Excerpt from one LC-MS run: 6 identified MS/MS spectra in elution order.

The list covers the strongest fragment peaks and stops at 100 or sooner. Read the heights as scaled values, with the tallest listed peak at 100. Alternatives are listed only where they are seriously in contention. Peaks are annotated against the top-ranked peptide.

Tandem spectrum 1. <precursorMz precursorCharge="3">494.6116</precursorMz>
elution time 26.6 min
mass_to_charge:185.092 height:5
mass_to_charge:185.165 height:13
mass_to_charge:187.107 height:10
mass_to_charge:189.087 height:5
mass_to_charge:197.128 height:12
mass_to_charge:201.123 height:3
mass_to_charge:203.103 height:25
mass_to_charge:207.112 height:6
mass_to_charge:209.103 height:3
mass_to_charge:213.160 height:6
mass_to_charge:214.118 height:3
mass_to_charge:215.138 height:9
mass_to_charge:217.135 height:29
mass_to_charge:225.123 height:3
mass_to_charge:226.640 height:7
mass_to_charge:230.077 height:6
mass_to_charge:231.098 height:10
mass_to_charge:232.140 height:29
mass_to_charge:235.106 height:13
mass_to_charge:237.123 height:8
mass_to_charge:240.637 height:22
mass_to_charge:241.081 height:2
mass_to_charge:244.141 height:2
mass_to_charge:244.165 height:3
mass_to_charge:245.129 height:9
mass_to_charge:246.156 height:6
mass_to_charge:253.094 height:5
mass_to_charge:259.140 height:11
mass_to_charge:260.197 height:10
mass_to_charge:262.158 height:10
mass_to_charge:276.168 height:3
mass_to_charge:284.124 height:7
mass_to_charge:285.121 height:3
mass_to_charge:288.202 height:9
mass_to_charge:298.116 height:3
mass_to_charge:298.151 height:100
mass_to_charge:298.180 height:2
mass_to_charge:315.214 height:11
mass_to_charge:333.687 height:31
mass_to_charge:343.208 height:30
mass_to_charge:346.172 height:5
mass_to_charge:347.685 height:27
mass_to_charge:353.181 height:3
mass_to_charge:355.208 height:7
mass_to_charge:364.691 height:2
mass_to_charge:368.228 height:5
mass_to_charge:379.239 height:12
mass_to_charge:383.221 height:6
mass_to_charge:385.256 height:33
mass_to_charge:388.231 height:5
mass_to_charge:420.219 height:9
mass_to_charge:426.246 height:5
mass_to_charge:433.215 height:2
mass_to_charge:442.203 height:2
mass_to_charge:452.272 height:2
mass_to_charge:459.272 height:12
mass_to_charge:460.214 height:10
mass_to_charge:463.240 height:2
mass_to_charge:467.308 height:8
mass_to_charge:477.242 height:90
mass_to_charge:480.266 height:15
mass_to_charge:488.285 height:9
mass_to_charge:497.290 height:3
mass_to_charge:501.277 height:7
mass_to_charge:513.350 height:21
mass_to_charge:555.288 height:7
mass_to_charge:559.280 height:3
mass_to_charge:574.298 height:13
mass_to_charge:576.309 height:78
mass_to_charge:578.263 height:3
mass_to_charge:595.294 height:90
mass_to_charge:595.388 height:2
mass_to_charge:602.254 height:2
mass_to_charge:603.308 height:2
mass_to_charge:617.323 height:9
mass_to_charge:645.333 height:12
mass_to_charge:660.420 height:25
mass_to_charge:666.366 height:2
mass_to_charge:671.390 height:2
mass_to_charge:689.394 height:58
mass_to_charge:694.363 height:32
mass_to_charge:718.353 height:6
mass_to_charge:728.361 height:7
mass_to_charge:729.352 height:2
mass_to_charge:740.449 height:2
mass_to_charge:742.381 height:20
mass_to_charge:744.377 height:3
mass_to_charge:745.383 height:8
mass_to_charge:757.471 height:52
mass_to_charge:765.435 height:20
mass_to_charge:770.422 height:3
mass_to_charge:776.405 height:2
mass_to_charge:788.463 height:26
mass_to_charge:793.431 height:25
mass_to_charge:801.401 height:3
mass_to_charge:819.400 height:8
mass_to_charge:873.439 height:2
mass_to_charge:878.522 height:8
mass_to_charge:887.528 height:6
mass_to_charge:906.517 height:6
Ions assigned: internal VL-CO at 185.165, internal SV at 187.107, internal ST at 189.087, internal VL at 213.160, internal VGG at 214.118, b4²⁺ at 240.637, b2 at 244.141, internal HD at 253.094, y2-NH3 at 259.140, y2 at 276.168, b5²⁺ at 298.151, a3 at 315.214, b3 at 343.208, y3-NH3 at 346.172, b6²⁺ at 347.685, y4 at 420.219, a4 at 452.272, y5-NH3 at 460.214, b4-NH3 at 463.240, y5 at 477.242, b4 at 480.266, y6-NH3 at 559.280, y6 at 576.309, b5-NH3 at 578.263, b5 at 595.294, a6 at 666.366, y7-H2O at 671.390, y7 at 689.394, b6 at 694.363, a7 at 765.435, b7-NH3 at 776.405, y8 at 788.463, b7 at 793.431, a8 at 878.522, y9 at 887.528, b8 at 906.517
Proposed peptides: {"RSVHDVVLVGGSTR": 0.99}

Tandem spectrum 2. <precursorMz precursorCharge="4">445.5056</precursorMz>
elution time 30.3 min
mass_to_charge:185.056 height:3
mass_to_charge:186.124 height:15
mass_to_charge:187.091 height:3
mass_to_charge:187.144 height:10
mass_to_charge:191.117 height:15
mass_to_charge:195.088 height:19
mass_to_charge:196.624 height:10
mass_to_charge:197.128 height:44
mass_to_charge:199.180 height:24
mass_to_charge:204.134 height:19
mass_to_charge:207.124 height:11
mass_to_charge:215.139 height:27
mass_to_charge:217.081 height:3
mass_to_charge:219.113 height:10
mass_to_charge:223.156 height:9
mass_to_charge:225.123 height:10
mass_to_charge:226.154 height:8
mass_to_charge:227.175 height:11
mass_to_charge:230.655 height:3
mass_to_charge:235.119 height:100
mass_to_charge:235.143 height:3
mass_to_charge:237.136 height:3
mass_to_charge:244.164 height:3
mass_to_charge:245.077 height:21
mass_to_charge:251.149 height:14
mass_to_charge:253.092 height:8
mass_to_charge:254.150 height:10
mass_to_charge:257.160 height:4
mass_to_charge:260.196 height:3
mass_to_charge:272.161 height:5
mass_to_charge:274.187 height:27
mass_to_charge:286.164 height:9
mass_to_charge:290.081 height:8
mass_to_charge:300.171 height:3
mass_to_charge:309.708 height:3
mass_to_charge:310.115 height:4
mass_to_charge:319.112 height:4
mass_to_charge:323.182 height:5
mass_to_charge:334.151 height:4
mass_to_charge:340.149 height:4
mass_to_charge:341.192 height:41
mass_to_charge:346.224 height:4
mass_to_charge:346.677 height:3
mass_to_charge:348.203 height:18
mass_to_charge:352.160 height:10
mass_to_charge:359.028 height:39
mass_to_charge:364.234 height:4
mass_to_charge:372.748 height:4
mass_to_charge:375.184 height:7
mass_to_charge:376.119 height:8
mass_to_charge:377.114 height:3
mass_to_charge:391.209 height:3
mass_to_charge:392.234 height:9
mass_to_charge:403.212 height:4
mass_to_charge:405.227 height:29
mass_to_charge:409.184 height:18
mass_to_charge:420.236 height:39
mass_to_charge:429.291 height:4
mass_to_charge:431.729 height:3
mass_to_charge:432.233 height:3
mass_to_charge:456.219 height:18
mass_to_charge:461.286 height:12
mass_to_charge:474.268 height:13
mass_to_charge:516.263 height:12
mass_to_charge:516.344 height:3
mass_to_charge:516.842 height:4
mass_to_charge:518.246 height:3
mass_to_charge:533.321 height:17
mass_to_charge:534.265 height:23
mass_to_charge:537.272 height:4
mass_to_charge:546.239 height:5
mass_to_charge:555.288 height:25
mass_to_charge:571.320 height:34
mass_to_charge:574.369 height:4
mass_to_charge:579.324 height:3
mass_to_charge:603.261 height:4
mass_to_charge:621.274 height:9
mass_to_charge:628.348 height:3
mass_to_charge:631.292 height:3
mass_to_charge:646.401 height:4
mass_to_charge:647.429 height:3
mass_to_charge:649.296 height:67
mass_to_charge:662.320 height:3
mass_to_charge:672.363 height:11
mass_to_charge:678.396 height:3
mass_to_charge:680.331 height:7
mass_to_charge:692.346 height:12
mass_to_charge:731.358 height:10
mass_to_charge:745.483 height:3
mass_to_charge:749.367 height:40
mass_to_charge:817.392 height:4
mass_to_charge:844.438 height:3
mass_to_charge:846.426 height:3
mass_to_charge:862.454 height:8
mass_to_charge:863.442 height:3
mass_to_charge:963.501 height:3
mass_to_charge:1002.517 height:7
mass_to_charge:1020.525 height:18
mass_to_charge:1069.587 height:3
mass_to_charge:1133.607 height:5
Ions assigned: b2 at 186.124, y2 at 204.134, internal IGT-H2O at 254.150, internal IGT at 272.161, internal DHG at 310.115, y3-H2O at 323.182, y3 at 341.192, y6²⁺ at 346.677, internal PHL at 348.203, internal HVD at 352.160, internal HLI at 364.234, y7²⁺ at 375.184, b4-NH3 at 403.212, internal GHVD at 409.184, b4 at 420.236, y8²⁺ at 431.729, y8²⁺+i at 432.233, y4 at 456.219, internal PHLI at 461.286, b5 at 533.321, y5-H2O at 537.272, y5 at 555.288, internal PHLII at 574.369, b6 at 646.401, y6 at 692.346, y7-H2O at 731.358, y7 at 749.367, y8-H2O at 844.438, y8 at 862.454, y9 at 963.501, y10-H2O at 1002.517, y10 at 1020.525, y11 at 1133.607
Proposed peptides: {"GKPHLIIGTIGHVDHGK": 0.99}

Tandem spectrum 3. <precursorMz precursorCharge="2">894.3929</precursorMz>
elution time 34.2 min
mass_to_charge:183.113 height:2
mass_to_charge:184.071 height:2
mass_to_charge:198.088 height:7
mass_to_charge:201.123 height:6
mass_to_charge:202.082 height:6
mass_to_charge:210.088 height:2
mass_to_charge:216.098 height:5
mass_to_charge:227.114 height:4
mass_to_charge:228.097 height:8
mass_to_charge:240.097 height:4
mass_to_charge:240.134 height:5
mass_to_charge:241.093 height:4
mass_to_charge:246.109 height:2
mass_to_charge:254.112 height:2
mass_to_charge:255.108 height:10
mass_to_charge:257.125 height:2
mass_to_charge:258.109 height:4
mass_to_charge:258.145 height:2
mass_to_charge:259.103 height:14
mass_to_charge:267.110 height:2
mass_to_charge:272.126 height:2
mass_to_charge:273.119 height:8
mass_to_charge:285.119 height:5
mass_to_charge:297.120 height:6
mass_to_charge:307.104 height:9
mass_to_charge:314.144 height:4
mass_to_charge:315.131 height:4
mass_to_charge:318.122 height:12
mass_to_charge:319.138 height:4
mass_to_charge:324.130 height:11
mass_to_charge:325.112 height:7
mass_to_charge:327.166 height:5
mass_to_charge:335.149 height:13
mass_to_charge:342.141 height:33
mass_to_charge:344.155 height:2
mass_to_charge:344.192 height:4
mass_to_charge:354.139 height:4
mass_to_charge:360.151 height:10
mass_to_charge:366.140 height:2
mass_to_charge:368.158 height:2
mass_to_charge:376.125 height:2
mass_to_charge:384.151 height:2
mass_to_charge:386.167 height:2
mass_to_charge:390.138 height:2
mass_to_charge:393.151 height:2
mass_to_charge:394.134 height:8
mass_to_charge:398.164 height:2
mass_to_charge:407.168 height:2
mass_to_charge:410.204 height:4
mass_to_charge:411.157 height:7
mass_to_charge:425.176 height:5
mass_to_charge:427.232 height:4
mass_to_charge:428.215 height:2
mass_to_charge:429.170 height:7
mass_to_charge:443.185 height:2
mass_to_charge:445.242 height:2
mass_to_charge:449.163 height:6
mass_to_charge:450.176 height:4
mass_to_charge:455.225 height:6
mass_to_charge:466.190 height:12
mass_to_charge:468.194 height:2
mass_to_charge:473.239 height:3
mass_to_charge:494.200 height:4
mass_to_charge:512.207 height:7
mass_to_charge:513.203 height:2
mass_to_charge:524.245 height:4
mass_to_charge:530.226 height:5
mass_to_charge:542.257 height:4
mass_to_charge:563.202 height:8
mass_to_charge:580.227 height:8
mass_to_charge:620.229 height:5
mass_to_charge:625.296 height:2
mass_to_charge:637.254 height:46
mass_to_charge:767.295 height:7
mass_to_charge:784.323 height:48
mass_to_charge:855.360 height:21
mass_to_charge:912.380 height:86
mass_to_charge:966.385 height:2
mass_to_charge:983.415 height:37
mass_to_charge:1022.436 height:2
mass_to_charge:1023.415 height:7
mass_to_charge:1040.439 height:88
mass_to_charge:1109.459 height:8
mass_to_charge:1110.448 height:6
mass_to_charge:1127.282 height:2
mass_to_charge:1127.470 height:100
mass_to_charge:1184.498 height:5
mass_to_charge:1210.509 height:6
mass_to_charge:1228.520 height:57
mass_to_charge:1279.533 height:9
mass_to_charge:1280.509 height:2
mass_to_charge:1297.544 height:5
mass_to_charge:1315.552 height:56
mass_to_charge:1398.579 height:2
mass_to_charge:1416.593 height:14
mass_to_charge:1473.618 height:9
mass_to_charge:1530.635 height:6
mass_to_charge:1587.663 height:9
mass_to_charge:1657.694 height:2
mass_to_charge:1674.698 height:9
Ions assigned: b2-H2O at 183.113, internal SGG-H2O at 184.071, internal GGT-H2O at 198.088, b2 at 201.123, internal SGG at 202.082, internal GGT at 216.098, internal GTS-H2O at 228.097, b3-H2O at 240.134, internal GTS at 246.109, internal GAGA at 257.125, b3 at 258.145, internal SGGG at 259.103, internal GGGT at 273.119, y2-NH3 at 318.122, internal FGN at 319.138, y2 at 335.149, a6 at 445.242, y3-NH3 at 449.163, b6-H2O at 455.225, y3 at 466.190, b6 at 473.239, y10-NH3²⁺ at 512.207, b7-H2O at 542.257, y4-NH3 at 563.202, y4 at 580.227, y5-NH3 at 620.229, y5 at 637.254, y6-NH3 at 767.295, y6 at 784.323, y7 at 855.360, y8 at 912.380, y9-NH3 at 966.385, y9 at 983.415, y10-NH3 at 1023.415, y10 at 1040.439, y11-H2O at 1109.459, y11-NH3 at 1110.448, y11 at 1127.470, y12-H2O at 1210.509, y12 at 1228.520, y13-H2O at 1297.544, y13 at 1315.552, y14-H2O at 1398.579, y14 at 1416.593, y15 at 1473.618, y16 at 1530.635, y17 at 1587.663, y18 at 1674.698
Proposed peptides: {"ISGGGTSTSGAGAFGNMC(cam)R": 0.99}

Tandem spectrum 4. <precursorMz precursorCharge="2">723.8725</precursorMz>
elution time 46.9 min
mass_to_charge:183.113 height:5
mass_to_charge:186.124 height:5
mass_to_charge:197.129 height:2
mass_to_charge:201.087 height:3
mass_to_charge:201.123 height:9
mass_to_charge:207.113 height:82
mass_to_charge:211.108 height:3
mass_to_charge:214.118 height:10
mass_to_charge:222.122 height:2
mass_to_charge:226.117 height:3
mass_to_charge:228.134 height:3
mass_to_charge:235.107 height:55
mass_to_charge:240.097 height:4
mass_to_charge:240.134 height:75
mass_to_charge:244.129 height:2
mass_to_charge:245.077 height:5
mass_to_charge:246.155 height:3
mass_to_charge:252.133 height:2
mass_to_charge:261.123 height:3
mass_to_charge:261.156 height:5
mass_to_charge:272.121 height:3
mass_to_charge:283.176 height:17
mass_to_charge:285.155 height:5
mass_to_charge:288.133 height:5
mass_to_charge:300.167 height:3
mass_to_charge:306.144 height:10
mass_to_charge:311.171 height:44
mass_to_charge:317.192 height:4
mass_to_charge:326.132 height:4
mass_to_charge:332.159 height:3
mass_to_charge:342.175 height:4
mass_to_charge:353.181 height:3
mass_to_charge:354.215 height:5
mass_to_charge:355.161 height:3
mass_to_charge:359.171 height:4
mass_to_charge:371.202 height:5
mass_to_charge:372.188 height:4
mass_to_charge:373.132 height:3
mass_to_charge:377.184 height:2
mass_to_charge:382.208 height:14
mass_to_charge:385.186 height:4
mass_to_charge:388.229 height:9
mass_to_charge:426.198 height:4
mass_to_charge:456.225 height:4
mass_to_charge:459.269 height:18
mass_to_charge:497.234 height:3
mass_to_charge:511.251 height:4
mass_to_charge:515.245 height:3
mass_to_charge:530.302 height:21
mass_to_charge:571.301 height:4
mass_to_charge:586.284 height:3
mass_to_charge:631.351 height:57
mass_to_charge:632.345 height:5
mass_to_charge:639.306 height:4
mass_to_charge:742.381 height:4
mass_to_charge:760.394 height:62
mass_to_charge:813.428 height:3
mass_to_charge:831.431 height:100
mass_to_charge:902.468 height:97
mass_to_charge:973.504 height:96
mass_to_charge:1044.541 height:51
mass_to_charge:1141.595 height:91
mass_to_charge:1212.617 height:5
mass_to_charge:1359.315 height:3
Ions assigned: internal AE at 201.087, a2 at 207.113, internal AAA at 214.118, internal TAA-H2O at 226.117, b2 at 235.107, internal APA at 240.134, internal TAA at 244.129, y2 at 246.155, internal AAE at 272.121, internal AAAA at 285.155, b3-H2O at 288.133, y3-NH3 at 300.167, b3 at 306.144, internal APAA at 311.171, y3 at 317.192, y4-NH3 at 371.202, y8-NH3²⁺ at 372.188, internal PAAAA at 382.208, b4-H2O at 385.186, y4 at 388.229, b5-H2O at 456.225, y5 at 459.269, internal PAAAAE at 511.251, y6 at 530.302, y13²⁺ at 571.301, y7 at 631.351, y8-H2O at 742.381, y8 at 760.394, y9 at 831.431, y10 at 902.468, y11 at 973.504, y12 at 1044.541, y13 at 1141.595
Proposed peptides: {"SFAPAAAAETAAAAAR": 0.99}

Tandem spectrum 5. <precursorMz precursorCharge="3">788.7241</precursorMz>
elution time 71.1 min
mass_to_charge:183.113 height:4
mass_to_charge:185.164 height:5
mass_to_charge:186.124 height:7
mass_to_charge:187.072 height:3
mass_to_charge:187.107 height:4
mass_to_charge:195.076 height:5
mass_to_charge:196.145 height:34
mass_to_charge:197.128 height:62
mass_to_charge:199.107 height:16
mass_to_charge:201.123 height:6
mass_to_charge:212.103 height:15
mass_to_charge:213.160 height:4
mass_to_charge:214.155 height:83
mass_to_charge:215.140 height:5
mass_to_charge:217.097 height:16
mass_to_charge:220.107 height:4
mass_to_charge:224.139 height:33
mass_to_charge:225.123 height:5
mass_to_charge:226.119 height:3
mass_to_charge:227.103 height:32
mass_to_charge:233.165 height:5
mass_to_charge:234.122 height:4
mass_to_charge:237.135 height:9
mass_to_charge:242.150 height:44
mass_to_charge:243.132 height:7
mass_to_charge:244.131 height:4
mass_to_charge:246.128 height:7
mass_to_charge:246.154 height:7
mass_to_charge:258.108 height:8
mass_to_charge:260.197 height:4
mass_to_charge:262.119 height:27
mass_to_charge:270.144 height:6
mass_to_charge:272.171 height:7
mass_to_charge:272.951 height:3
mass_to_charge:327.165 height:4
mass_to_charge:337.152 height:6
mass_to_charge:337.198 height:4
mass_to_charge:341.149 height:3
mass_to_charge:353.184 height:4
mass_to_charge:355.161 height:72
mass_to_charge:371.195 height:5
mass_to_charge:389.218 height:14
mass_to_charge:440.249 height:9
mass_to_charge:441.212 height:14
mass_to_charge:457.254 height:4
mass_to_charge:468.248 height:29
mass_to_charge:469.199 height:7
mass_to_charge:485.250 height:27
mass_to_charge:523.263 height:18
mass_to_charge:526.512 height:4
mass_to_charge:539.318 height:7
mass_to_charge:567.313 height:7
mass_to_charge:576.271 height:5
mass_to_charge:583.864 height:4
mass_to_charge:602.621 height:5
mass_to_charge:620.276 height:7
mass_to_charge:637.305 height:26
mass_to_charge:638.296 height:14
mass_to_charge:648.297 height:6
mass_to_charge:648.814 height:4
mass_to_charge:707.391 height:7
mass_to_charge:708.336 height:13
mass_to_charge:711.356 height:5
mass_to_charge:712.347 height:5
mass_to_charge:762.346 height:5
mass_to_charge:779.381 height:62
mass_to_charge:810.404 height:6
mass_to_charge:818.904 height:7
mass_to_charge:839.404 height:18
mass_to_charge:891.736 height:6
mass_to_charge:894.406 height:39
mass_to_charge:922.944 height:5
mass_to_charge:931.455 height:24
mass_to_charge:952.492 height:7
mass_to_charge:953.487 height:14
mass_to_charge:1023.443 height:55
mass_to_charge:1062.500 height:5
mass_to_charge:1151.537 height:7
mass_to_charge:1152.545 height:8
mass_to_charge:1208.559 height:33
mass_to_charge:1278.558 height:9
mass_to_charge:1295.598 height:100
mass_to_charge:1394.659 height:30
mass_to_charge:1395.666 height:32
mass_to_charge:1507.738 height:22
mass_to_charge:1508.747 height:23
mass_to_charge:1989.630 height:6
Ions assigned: internal LV-CO at 185.164, internal GK at 186.124, internal DA at 187.072, internal VS at 187.107, internal PE-CO at 199.107, internal NP at 212.103, internal LV at 213.160, a2 at 214.155, b2-H2O at 224.139, b2-NH3 at 225.123, internal PE at 227.103, internal FN-CO at 234.122, b2 at 242.150, y2 at 246.154, internal EQ at 258.108, internal FN at 262.119, internal PEQ-H2O at 337.152, internal PEQ at 355.161, b3 at 389.218, internal NPEQ at 469.199, b4-H2O at 485.250, y4 at 523.263, internal PEQLV at 567.313, y10²⁺ at 576.271, y5-NH3 at 620.276, y5 at 637.305, y12²⁺ at 648.297, y6 at 708.336, b6-H2O at 711.356, y7-NH3 at 762.346, y7 at 779.381, b7-H2O at 839.404, y8 at 894.406, y17-NH3²⁺ at 922.944, y17²⁺ at 931.455, b8-H2O at 952.492, b8-NH3 at 953.487, y9 at 1023.443, y10 at 1151.537, y10+i at 1152.545, y11 at 1208.559, y12-NH3 at 1278.558, y12 at 1295.598, y13 at 1394.659, y13+i at 1395.666, y14 at 1507.738, y14+i at 1508.747
Proposed peptides: {"QLFNPEQLVSGKEDAANNYAR": 0.99}

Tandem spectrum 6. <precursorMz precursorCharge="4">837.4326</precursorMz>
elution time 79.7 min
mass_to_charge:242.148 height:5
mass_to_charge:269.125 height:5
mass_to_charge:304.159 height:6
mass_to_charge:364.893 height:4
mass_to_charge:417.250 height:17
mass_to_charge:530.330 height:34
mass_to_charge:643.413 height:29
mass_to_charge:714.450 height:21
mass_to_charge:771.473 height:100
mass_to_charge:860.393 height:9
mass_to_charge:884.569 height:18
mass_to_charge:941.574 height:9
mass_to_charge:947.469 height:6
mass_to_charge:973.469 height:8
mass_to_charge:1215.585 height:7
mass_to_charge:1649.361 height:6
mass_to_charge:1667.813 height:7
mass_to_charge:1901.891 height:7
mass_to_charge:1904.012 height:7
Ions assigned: internal LQ at 242.148, y2 at 304.159, y3 at 417.250, y4 at 530.330, y5 at 643.413, y6 at 714.450, y7 at 771.473, b8 at 860.393, y8 at 884.569, y9 at 941.574, b9 at 973.469
Proposed peptides: {"KLADNC(cam)TGLQGFMVFHAVGGGTGSGLGALLLER": 0.90}

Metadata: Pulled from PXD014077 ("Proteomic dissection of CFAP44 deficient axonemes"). The material is from Leishmania mexicana MHOM/GT/2001/U1103. Promastigotes extracted with 1% octylglucoside, then 1M NaCl; flagellar skeletons purified by sucrose gradient centrifugation; FASP tryptic digestion; LC-MS/MS on Q Exactive; label-free quantitation (SINQ). Recorded for this sample: strain: MHOM/GT/2001/U1103 Cas9 T7; material: flagellar skeletons (axonemes) of promastigotes; genotype: parental (Cas9 T7); extract: detergent- and salt-insoluble flagellar skeleton fraction. The protein sample was treated with trypsin for digestion. MS instrument: Q Exactive | fragmentation: HCD.